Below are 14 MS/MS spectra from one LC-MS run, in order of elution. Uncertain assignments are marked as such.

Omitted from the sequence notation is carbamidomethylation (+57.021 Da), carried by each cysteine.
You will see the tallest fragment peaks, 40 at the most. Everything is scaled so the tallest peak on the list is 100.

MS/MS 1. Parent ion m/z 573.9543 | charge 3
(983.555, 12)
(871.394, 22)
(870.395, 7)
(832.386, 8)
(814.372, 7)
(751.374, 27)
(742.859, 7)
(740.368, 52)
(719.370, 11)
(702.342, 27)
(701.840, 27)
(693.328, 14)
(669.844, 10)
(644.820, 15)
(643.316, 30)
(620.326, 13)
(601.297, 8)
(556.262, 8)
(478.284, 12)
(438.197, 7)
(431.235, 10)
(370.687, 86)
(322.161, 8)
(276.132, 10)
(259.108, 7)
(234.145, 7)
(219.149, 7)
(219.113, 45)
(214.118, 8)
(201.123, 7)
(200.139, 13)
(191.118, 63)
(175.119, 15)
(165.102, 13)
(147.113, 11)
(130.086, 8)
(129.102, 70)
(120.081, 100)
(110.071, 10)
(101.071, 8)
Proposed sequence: AFVNSQIQGHKEM(+15.99)SK
Certainty: 99%
Precursor error: +0.0 ppm
Residues the ladder does not order: A1-F2, Q6-M13
Peak labels: {"120.081": "imm F", "129.102": "y1-H2O", "191.118": "a2", "219.113": "b2", "702.342": "y12 2+ 13C", "701.840": "y12 2+", "751.374": "y13 2+", "644.820": "y11 2+", "693.328": "y12-NH3 2+", "719.370": "y13-CH4SO 2+", "147.113": "y1", "669.844": "y12-CH4SO 2+", "110.071": "imm H", "601.297": "y10 2+", "214.118": "internal-VN", "101.071": "imm Q", "130.086": "y1-NH3", "234.145": "y2", "742.859": "y13-NH3 2+"}

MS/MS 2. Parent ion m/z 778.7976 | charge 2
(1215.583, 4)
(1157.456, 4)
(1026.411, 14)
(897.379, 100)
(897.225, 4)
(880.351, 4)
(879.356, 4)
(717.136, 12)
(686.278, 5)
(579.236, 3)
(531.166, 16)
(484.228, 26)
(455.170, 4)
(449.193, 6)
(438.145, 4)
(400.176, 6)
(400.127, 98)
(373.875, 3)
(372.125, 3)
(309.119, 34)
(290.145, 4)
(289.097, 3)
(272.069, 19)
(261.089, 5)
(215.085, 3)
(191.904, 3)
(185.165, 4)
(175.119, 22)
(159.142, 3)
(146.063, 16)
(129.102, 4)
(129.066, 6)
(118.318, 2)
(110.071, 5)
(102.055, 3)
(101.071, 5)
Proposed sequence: (-17.03)-QCQMEPNSDGHDR
Certainty: 99%
Precursor error: +1.7 ppm
Residues the ladder does not order: Q1-C2, P6-N7, S8-D9, G10-H11
Peak labels: {"897.379": "y8", "400.127": "b3", "484.228": "y4", "175.119": "y1", "272.069": "b2", "531.166": "b4", "1026.411": "y9", "449.193": "y8 2+", "110.071": "imm H", "686.278": "y6", "261.089": "internal-ME", "101.071": "imm Q", "880.351": "y8-NH3", "879.356": "y8-H2O", "290.145": "y2", "1157.456": "y10", "289.097": "internal-CQ", "102.055": "imm E", "579.236": "y10 2+"}

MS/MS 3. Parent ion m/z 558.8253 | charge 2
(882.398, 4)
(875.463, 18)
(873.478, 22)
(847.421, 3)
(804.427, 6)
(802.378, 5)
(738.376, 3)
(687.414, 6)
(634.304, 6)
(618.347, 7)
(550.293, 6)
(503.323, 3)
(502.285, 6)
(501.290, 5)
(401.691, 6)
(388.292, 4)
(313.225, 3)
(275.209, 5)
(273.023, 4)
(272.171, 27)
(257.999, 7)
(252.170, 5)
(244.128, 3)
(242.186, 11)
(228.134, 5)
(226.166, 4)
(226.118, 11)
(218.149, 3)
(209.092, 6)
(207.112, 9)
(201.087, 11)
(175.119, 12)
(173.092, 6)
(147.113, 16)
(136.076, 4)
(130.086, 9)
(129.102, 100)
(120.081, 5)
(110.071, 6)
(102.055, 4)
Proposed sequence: LKAWN(+0.98)DIKK
Certainty: 99%
Precursor error: +1.9 ppm
Residues the ladder does not order: none
Peak labels: {"129.102": "y1-H2O", "875.463": "y7", "147.113": "y1", "242.186": "b2", "130.086": "y1-NH3", "618.347": "y5", "502.285": "y8 2+", "804.427": "y6", "275.209": "y2", "388.292": "y3", "313.225": "b3", "503.323": "y4"}

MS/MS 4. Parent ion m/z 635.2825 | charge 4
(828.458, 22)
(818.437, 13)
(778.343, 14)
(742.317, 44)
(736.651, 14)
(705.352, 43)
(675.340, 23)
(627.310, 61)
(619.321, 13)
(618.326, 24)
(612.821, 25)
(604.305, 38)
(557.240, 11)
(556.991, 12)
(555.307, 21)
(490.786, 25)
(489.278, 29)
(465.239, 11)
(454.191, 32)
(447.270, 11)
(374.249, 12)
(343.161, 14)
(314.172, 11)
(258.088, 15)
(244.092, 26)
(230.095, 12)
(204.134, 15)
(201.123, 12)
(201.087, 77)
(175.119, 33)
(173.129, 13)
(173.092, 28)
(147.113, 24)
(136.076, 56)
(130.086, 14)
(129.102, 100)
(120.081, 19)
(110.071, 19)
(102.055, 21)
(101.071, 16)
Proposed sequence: AEIPCEDEQEQEHN(+0.98)GPLDNKGK
Certainty: 45%
Could also be: AEIPCEDEQEQ(+0.98)EHNGPLDNKGK (prob. 5%); AEIPCEDEQ(+0.98)EQEHNGPLDNKGK (prob. 5%)
Peak labels for the first candidate: {"129.102": "y1-H2O", "201.087": "b2", "742.317": "y19 3+", "173.092": "a2", "147.113": "y1", "828.458": "y8", "102.055": "imm E", "110.071": "imm H", "101.071": "imm Q", "204.134": "y2", "130.086": "y1-NH3", "343.161": "internal-LDN", "556.991": "y19 4+", "557.240": "y19 4+ 13C", "314.172": "b3"}

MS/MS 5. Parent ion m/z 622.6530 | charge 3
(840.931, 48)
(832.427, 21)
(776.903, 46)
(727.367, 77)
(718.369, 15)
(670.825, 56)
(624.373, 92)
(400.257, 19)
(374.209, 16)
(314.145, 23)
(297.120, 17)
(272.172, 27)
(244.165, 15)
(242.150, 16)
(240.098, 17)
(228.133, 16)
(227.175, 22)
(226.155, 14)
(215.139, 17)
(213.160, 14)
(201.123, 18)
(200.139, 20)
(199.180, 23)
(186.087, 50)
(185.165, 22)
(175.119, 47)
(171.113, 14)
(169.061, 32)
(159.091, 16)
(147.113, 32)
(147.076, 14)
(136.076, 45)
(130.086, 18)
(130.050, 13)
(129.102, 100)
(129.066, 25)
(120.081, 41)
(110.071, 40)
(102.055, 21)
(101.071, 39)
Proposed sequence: GQQVIVSYEDESSLRR
Certainty: 90%
Precursor error: +5.0 ppm
Residues the ladder does not order: G1-Q2, V6-D10, E11-R15
Peak labels: {"727.367": "y12 2+", "670.825": "y11 2+", "186.087": "b2", "840.931": "y14 2+", "175.119": "y1", "776.903": "y13 2+", "136.076": "imm Y", "101.071": "imm Q", "169.061": "b2-NH3", "314.145": "b3", "185.165": "internal-VI-CO", "102.055": "imm E", "200.139": "internal-QV-CO", "201.123": "internal-SL", "297.120": "b3-NH3", "374.209": "y6 2+", "228.133": "internal-QV", "718.369": "y12-H2O 2+", "213.160": "internal-VI"}

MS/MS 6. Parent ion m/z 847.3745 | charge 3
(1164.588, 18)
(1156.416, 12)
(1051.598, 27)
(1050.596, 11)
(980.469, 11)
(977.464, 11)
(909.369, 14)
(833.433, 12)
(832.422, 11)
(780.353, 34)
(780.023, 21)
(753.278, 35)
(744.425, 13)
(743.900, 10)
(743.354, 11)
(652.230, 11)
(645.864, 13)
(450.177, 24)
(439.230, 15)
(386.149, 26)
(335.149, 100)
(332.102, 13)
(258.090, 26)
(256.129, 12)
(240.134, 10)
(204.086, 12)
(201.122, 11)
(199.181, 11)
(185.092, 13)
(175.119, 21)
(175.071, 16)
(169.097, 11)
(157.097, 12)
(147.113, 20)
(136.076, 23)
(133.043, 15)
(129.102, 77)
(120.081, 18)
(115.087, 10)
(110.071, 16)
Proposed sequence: DSPCQLEALKLESCGVTSDN(+0.98)CR
Certainty: 90%
Precursor error: +1.1 ppm
Residues the ladder does not order: D1-E12, S13-C14, G15-V16, S18-D19
Peak labels: {"335.149": "y2", "753.278": "y6", "386.149": "internal-PCQ", "450.177": "y3", "175.119": "y1", "175.071": "a2", "133.043": "imm C(cam)", "909.369": "y8", "1156.416": "y10", "652.230": "y5"}

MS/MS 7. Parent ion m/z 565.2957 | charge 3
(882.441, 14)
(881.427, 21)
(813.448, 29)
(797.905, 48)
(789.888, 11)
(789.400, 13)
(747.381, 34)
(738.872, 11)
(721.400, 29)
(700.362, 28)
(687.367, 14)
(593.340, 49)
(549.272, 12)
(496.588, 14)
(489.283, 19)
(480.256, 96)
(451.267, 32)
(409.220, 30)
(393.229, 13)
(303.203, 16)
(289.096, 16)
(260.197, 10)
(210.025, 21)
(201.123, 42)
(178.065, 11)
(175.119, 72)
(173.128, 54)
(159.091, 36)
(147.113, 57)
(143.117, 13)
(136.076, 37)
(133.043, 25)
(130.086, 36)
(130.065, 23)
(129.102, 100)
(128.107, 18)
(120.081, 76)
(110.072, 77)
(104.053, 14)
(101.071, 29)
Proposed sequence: VTN(+0.98)RDIICQIAYAR
Certainty: 99%
Precursor error: +2.1 ppm
Residues the ladder does not order: N3-I6, Y12-A13
Peak labels: {"480.256": "y4", "175.119": "y1", "173.128": "a2", "593.340": "y5", "797.905": "y13 2+", "201.123": "b2", "136.076": "imm Y", "747.381": "y12 2+", "409.220": "y3", "101.071": "imm Q", "721.400": "y6", "813.448": "b7", "700.362": "b6", "133.043": "imm C(cam)", "881.427": "y7", "289.096": "internal-CQ", "738.872": "y12-NH3 2+"}

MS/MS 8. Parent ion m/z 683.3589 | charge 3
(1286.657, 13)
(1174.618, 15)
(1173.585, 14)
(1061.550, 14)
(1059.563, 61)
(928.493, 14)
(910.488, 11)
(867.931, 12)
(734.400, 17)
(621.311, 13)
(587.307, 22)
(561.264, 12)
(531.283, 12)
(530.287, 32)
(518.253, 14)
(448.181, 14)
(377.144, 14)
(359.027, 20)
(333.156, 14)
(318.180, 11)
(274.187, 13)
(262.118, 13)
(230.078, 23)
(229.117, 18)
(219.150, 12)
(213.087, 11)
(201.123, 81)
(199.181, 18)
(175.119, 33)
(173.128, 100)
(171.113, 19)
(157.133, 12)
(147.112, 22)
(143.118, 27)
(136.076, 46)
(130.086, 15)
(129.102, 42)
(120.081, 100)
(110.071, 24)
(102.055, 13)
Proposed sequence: SLIDN(+0.98)FALNPDILCSAKR
Certainty: 70%
Could also be: SLIDNFALNPDILCSAKR via the M+1 peak (prob. 15%)
Peak labels for the first candidate: {"173.128": "a2", "120.081": "imm F", "201.123": "b2", "1059.563": "y9", "175.119": "y1", "530.287": "y9 2+", "587.307": "y10 2+", "229.117": "internal-ID", "734.400": "y6", "621.311": "y5", "867.931": "y15 2+", "213.087": "internal-PD"}

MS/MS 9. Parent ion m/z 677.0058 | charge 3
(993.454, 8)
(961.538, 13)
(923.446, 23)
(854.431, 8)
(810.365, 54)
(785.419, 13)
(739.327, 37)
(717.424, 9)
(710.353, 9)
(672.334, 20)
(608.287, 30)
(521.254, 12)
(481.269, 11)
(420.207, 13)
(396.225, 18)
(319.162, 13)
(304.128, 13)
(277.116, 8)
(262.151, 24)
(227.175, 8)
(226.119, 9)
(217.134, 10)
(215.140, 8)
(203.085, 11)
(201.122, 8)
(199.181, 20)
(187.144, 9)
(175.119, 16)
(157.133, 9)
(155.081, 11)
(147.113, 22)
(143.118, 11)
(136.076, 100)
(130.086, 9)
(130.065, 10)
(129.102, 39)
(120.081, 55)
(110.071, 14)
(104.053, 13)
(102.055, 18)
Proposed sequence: ASYPGLQFEIIAMSTTGDK
Certainty: 99%
Precursor error: +4.0 ppm
Residues the ladder does not order: A1-Y3, P4-E9, G17-D18
Peak labels: {"136.076": "imm Y", "120.081": "imm F", "810.365": "y8", "129.102": "y1-H2O", "739.327": "y7", "608.287": "y6", "923.446": "y9", "147.113": "y1", "199.181": "internal-II-CO", "672.334": "internal-PGLQFE", "396.225": "internal-PGLQ", "102.055": "imm E", "104.053": "imm M", "420.207": "y4", "304.128": "b3-H2O", "319.162": "y3", "521.254": "y5", "203.085": "internal-AM", "155.081": "internal-PG", "130.086": "y1-NH3", "277.116": "internal-FE", "993.454": "b9", "227.175": "internal-II", "854.431": "y16 2+"}

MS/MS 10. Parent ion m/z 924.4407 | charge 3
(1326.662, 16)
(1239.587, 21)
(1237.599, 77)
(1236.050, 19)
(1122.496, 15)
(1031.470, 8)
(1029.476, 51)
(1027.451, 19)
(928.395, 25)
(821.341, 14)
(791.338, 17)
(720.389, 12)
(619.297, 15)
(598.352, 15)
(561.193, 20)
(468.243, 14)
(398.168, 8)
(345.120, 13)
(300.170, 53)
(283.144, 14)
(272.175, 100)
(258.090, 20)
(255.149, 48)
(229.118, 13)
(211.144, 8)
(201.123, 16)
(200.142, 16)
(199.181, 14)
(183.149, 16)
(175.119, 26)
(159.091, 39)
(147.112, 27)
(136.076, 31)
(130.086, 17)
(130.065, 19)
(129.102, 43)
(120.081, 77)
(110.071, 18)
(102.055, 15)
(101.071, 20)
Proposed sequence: WLLDGQPCSSEFLPIVHCYSFSK via the M+1 peak
Certainty: 90%
Residues the ladder does not order: W1-L2, L3-Q6, P7-L13, P14-V16, C18-Y19, S20-S22
Peak labels: {"272.175": "a2", "1237.599": "y10", "120.081": "imm F", "300.170": "b2", "1029.476": "y17 2+", "129.102": "y1-H2O", "159.091": "imm W", "136.076": "imm Y", "147.112": "y1", "928.395": "y7", "561.193": "internal-PCSSE", "258.090": "internal-PC", "101.071": "imm Q", "110.071": "imm H", "130.086": "y1-NH3", "791.338": "y6", "201.123": "internal-LD-CO", "183.149": "internal-LP-CO", "619.297": "y10 2+", "102.055": "imm E", "468.243": "y4", "229.118": "internal-LD", "345.120": "internal-PCS", "398.168": "internal-YSF", "211.144": "internal-LP"}

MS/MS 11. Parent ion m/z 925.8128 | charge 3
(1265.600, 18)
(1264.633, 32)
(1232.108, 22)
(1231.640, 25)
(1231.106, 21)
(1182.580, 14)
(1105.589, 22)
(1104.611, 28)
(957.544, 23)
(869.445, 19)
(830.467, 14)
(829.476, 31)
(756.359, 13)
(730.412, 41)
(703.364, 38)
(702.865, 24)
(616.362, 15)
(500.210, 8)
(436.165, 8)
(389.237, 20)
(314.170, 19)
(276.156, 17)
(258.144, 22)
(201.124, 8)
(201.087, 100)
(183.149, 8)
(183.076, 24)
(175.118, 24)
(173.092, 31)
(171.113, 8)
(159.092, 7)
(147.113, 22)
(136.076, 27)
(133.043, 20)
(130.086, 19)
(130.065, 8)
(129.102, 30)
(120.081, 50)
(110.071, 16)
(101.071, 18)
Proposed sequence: EALPTWDKQIQSLCFQVNNLLEK via the M+1 peak
Certainty: 85%
Residues the ladder does not order: E1-A2, P4-L13, N19-L20
Peak labels: {"201.087": "b2", "120.081": "imm F", "730.412": "y6", "1264.633": "y10", "173.092": "a2", "829.476": "y7", "129.102": "y1-H2O", "1104.611": "y9", "183.076": "b2-H2O", "957.544": "y8", "258.144": "y2-H2O", "147.113": "y1", "389.237": "y3", "133.043": "imm C(cam)", "314.170": "b3", "130.086": "y1-NH3", "101.071": "imm Q", "276.156": "y2", "616.362": "y5", "201.124": "internal-SL", "500.210": "internal-PTWD", "436.165": "internal-CFQ", "159.092": "imm W"}

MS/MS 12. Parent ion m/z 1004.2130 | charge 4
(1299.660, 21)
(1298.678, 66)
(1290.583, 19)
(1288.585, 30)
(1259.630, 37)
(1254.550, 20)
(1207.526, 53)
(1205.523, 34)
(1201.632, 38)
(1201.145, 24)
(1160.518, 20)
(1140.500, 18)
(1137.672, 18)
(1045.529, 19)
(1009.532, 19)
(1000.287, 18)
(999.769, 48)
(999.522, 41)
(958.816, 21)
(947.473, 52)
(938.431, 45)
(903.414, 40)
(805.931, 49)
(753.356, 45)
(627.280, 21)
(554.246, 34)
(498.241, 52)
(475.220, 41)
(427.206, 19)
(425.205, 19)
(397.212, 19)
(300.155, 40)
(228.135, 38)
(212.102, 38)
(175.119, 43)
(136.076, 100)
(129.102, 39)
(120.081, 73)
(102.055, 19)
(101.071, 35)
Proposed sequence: LGEVSVESENYVQAVEEFQ(+0.98)SCLNLQEQYLEAHDR
Certainty: 80%
Peak labels: {"136.076": "imm Y", "120.081": "imm F", "1207.526": "b11", "498.241": "y4", "938.431": "y15 2+", "175.119": "y1", "300.155": "b3", "903.414": "y7", "228.135": "internal-VQ", "101.071": "imm Q", "1205.523": "y19 2+", "1288.585": "y10", "627.280": "y5", "1160.518": "y9", "1290.583": "y21 2+", "427.206": "y3", "102.055": "imm E"}

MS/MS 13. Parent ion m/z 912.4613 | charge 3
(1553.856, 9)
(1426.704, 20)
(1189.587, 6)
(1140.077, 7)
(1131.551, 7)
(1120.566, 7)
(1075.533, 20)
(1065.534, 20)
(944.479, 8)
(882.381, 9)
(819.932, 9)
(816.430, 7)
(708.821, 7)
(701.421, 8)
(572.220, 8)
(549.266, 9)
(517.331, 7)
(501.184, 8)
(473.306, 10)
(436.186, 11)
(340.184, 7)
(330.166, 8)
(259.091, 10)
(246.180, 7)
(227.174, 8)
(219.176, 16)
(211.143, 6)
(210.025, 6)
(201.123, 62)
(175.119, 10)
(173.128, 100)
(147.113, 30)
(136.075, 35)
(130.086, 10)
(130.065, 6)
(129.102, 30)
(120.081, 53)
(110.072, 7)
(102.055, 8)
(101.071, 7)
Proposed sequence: SLEEFNDVYLVTHLMGADLN(+0.98)NIVK
Certainty: 85%
Could also be: SLEEFNDVYLVTHLMGADLNN(+0.98)IVK (prob. 5%)
Precursor error: +3.5 ppm
Residues the ladder does not order: S1-L2, E4-F5, N6-Y9, L10-L14, M15-D18, L19-N20, N21-I22
Peak labels for the first candidate: {"173.128": "a2", "201.123": "b2", "120.081": "imm F", "136.075": "imm Y", "147.113": "y1", "129.102": "y1-H2O", "1065.534": "y19 2+", "1075.533": "y10", "259.091": "internal-EE", "130.086": "y1-NH3", "473.306": "y4", "819.932": "y15 2+", "701.421": "y6", "330.166": "b3", "102.055": "imm E", "246.180": "y2", "110.072": "imm H"}

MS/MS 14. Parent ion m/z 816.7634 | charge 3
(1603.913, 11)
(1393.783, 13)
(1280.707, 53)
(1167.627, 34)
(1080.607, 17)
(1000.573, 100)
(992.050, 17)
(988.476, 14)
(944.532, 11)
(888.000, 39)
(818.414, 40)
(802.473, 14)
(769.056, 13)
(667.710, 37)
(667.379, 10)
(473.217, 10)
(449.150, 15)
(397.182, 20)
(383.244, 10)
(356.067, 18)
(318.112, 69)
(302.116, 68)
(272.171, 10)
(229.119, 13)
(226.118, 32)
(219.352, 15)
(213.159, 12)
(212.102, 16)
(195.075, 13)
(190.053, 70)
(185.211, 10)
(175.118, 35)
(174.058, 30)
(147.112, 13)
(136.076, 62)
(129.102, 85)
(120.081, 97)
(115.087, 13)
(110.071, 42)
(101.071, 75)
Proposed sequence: (+42.01)-MQM(+15.99)PQGNPLLLSHTLQELLAR
Certainty: 45%
Could also be: (+42.01)-M(+15.99)QMPQGNPLLLSHTLQELLAR (prob. 45%)
Peak labels for the first candidate: {"1000.573": "y18 2+", "101.071": "imm Q", "302.116": "b2", "1280.707": "y11", "110.071": "imm H", "888.000": "y16 2+", "175.118": "y1", "1167.627": "y10", "174.058": "b1", "397.182": "internal-PQGN", "992.050": "y18-NH3 2+", "1080.607": "y9", "449.150": "b3", "802.473": "y14 2+", "1393.783": "y12", "1603.913": "y14", "667.379": "y18 3+"}

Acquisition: The sample was sourced from Homo sapiens. Experimental condition: strain: primary erythroid progenitor (CFU-E) cells; material: whole cell lysate; clinical group: healthy donor; treatment: unstimulated, growth factor deprived; method: label-free LC-MS/MS, Q Exactive. Digestion of the proteins employed trypsin. Fragmentation type: HCD.